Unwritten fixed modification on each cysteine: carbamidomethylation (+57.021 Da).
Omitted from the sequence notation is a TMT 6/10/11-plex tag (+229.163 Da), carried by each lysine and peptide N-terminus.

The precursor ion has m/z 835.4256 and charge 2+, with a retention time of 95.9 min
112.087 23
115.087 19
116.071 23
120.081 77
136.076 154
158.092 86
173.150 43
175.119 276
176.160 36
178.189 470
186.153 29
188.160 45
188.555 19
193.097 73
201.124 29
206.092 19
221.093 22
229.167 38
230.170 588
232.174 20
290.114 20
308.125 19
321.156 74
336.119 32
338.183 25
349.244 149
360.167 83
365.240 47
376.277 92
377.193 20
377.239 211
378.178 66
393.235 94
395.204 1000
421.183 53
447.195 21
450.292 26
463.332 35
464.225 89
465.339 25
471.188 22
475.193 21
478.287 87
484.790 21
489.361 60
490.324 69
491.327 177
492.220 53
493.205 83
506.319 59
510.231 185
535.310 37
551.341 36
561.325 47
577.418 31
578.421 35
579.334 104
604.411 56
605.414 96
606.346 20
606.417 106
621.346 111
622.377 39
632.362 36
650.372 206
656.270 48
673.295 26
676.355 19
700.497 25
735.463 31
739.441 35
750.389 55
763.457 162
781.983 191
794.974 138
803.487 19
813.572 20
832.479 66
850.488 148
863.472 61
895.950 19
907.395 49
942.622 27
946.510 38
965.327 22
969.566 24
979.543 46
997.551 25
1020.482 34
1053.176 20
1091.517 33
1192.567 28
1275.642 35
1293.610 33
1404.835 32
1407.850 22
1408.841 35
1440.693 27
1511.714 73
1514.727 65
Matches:
1. FTTALSFYDGYR - confident, 99%
Error: +0.9 ppm; Share of listed intensity explained: 59%; Backbone bonds with an ion: 11 of 11; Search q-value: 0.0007; From protein: 6-phosphogluconate dehydrogenase, decarboxylating (PGD, P52209); Species: Homo sapiens; Observed mass: 1668.837 Da; Cleavage: one end was not made by the enzyme
Matched peaks:
m/z 112.087: Imm-R-NH3
m/z 120.081: Imm-F
m/z 136.076: Imm-Y
m/z 158.092: y1-NH3+
m/z 175.119: y1+
m/z 193.097: internal-GY-CO
m/z 201.124: internal-LS
m/z 221.093: internal-GY
m/z 230.170: whole tag
m/z 321.156: y2-NH3+
m/z 336.119: internal-YDG
m/z 338.183: y2+
m/z 349.244: a1+
m/z 377.193: y3-H2O+
m/z 377.239: b1+
m/z 378.178: y3-NH3+
m/z 395.204: y3+
m/z 450.292: a2+
m/z 478.287: b2+
m/z 492.220: y4-H2O+
m/z 493.205: y4-NH3+
m/z 510.231: y4+
m/z 551.341: a3+
m/z 561.325: b3-H2O+
m/z 579.334: b3+
m/z 622.377: a4+
m/z 632.362: b4-H2O+
m/z 650.372: b4+
m/z 656.270: y5-NH3+
m/z 673.295: y5+
m/z 735.463: a5+
m/z 763.457: b5+
m/z 832.479: b6-H2O+
m/z 850.488: b6+
m/z 907.395: y7+
m/z 969.566: a7+
m/z 979.543: b7-H2O+
m/z 997.551: b7+
m/z 1020.482: y8+
m/z 1091.517: y9+
m/z 1192.567: y10+
m/z 1275.642: b9+
m/z 1293.610: y11+

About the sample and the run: The analysed material came from Homo sapiens. Protein cleavage by trypsin. Acquired on Q Exactive with HCD.